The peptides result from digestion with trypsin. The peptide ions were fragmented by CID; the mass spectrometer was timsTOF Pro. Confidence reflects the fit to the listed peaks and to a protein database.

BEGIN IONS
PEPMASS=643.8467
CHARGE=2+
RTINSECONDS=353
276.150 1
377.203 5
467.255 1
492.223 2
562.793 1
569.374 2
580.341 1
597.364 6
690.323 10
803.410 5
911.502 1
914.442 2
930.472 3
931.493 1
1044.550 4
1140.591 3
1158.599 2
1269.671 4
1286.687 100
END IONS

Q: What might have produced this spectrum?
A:
  KNIQLPTN[Deamidated]TEK (confidence 98%)

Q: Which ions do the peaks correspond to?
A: 276.150 = y2; 377.203 = y3; 467.255 = b4-NH3; 492.223 = y4; 569.374 = a5; 580.341 = b5-NH3; 597.364 = b5; 690.323 = y6; 803.410 = y7; 914.442 = y8-NH3; 1044.550 = y9; 1140.591 = b10; 1158.599 = y10; 1286.687 = prec

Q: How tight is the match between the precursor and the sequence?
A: The theoretical m/z is 643.8512, which gives an error of -6.9 ppm.

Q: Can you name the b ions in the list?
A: b5 and b10.

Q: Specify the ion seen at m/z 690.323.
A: At m/z 690.323: y6, corresponding to the last 6 residues (PTNTEK), charge 1+.